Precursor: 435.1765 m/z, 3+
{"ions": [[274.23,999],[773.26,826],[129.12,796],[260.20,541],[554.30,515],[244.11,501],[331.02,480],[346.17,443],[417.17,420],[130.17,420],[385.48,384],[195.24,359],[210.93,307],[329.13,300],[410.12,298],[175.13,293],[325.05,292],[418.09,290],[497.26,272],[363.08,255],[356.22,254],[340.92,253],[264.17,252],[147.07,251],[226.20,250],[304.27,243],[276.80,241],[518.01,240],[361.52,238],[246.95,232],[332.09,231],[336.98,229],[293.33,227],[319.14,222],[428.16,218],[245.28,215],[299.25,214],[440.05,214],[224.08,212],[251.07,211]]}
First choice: KMS(ph)QPGS(ph)PSPK (0.95)
PTMs: phosphorylation on S3 and phosphorylation on S7
Precursor mass error: -0.3 ppm
Backbone bonds with an ion: 5 of 10
Source protein: Chromodomain-helicase-DNA-binding protein 4 (Chd4, Q6PDQ2)
Neutral mass: 1302.508 Da
Fragment matches: 129.12 (y1-H2O), 260.20 (b2), 554.30 (b5-H3PO4 or y6-H3PO4), 244.11 (y2), 331.02 (y3), 346.17 (b6-H2O^2), 329.13 (b3-H3PO4), 410.12 (b3-NH3 or y4-H2O), 497.26 (y5-H3PO4), 147.07 (y1), 226.20 (y2-H2O), 428.16 (y4)

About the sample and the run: The sample material stems from Mus musculus. The sample: material: endothelial cells; extract: phosphopeptide enrichment, TiO2. The instrument used was Orbitrap Fusion Lumos. Fragment m/z values are accurate only to about 0.5.